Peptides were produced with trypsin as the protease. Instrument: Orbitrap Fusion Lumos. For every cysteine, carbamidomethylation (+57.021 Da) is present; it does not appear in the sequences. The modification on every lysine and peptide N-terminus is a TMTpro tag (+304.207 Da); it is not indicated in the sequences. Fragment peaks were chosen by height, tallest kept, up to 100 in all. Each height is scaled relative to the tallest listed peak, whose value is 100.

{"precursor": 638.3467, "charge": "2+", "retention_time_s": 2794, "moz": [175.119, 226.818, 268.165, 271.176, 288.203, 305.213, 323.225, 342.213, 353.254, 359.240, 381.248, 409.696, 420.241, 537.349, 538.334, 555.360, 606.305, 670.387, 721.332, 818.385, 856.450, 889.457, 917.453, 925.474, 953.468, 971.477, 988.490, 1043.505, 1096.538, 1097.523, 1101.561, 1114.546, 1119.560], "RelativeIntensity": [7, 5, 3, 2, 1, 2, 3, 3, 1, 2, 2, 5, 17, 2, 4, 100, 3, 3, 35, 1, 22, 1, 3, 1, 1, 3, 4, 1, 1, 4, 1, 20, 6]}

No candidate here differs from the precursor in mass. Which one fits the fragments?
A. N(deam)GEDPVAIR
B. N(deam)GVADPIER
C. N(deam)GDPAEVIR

A
The matched b and y ions number 12 for A, 4 for B and 6 for C.

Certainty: 99%
Labelled peaks: 175.12 [y1], 288.20 [y2], 359.24 [y3], 555.36 [y5], 670.39 [y6], 856.45 [y8], 420.24 [b1], 606.31 [b3], 721.33 [b4], 818.39 [b5], 917.45 [b6], 988.49 [b7], 271.18 [y2-NH3], 342.21 [y3-NH3], 538.33 [y5-NH3], 889.46 [a6], 268.17 [int. PVA], 381.25 [int. PVAI], 305.21 [tag ion]